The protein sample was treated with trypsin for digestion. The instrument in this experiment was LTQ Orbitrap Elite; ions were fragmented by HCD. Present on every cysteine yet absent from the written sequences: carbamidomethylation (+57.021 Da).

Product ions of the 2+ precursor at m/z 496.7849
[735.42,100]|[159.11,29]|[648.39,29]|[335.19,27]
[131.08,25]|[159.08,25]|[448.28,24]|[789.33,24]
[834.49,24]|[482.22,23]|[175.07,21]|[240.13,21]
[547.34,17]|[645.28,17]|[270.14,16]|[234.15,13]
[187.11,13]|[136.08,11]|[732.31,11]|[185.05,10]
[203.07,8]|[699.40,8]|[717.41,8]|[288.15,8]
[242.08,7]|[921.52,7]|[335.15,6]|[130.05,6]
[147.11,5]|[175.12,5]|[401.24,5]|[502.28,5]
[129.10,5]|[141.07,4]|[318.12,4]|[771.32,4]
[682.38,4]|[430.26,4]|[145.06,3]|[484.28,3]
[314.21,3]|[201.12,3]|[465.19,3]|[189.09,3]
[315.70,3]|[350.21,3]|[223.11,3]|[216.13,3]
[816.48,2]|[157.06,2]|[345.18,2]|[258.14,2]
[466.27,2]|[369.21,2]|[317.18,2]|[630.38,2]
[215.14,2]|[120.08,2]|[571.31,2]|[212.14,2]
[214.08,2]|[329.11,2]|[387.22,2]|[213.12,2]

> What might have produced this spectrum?
ASVSTVLTSK
Assignment confidence: 0.99
Runners-up: none

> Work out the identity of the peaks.
mz,ion
735.42,y7
159.11,internal SV-CO
648.39,y6
335.19,y3
131.08,a2
159.08,b2
448.28,y4
834.49,y8
240.13,b3-H2O
547.34,y5
270.14,internal VST-H2O
234.15,y2
187.11,internal SV
717.41,y7-H2O
288.15,internal VST
921.52,y9
147.11,y1
401.24,internal STVL
129.10,y1-H2O
141.07,b2-H2O
430.26,y4-H2O
314.21,internal TVL
201.12,internal TV
189.09,internal ST
315.70,y6-H2O^2+
216.13,y2-H2O
816.48,y8-H2O
345.18,b4
258.14,b3
317.18,y3-H2O
630.38,y6-H2O
215.14,internal LT
387.22,internal VSTV

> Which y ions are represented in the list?
y1, y2, y3, y4, y5, y6, y7, y8 and y9.